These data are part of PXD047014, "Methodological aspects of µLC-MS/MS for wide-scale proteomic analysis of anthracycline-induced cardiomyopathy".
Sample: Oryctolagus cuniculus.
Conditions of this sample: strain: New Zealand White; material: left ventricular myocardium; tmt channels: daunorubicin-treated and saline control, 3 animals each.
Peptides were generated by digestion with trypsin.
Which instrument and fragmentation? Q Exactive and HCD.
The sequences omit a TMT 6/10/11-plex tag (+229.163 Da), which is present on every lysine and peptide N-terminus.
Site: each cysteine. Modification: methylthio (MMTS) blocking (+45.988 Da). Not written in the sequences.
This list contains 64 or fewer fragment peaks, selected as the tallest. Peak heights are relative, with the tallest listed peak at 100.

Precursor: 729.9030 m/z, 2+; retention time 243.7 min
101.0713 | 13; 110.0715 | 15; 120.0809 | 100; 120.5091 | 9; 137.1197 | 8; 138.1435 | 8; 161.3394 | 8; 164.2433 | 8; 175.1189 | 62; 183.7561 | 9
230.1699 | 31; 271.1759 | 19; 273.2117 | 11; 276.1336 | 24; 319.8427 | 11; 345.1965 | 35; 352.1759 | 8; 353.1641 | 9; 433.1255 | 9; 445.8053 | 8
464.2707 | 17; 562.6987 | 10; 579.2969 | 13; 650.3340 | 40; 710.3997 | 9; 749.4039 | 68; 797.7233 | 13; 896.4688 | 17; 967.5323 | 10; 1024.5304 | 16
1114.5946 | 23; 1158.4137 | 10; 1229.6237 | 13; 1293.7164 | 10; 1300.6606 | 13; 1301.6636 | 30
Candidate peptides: {"DFSAVFQFLR": 0.99}
PTMs: only the fixed ones
Formula: C67[13C]4H104N15[15N]O17
Calculated mass: 1457.7870 Da
Error: +3.1 ppm
Matched intensity: 69%
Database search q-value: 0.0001
From protein: 3-hydroxyisobutyrate dehydrogenase, mitochondrial (HIBADH, A0A5F9DKD5)
Species: Oryctolagus cuniculus
Precursor neutral mass: 1457.791 Da
Order not fixed by the main ion series: F8-L9
Fragment assignments: {"101.0713": "Q immonium", "120.0809": "F immonium", "175.1189": "y1", "230.1699": "tag ion", "271.1759": "y2-NH3", "276.1336": "internal FQ", "345.1965": "b1", "464.2707": "a2", "579.2969": "b3", "650.3340": "b4", "710.3997": "y5", "749.4039": "b5", "896.4688": "b6", "967.5323": "y8", "1024.5304": "b7", "1114.5946": "y9"}